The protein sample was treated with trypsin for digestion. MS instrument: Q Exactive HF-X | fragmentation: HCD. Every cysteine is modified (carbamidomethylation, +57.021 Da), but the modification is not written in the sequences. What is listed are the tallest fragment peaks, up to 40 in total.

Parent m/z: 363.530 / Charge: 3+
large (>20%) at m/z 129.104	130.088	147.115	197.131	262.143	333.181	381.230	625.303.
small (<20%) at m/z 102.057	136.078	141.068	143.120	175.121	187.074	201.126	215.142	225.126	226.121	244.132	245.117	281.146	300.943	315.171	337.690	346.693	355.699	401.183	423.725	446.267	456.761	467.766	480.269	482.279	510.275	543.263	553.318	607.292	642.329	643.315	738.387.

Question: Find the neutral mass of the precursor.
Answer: Applying (m/z − 1.00728) × 3 yields 1087.568 Da.

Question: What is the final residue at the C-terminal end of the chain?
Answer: Lysine, written K.

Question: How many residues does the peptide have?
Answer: Residue count: 9.

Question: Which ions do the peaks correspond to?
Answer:
* 147.115 = y1 +K
* 262.143 = y2 +D
* 333.181 = y3 +A
* 446.267 = y4 +I
* 423.725 = y7^2 +RED
* 480.269 = y8^2 +L
* 643.315 = b5
* 129.104 = y1-18
* 130.088 = y1-17
* 244.132 = y2-18
* 245.117 = y2-17
* 315.171 = y3-18
* 225.126 = b2-18
* 381.230 = b3-18
* 510.275 = b4-18
* 625.303 = b5-18
* 738.387 = b6-18
* 102.057 = a1
* 215.142 = a2
* 187.074 = internal AD
* 401.183 = internal RED

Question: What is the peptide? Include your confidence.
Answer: ELREDIADK
Match confidence: very high
Alternative assignments: -

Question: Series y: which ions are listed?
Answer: y1, y2, y3, y4, y7 and y8.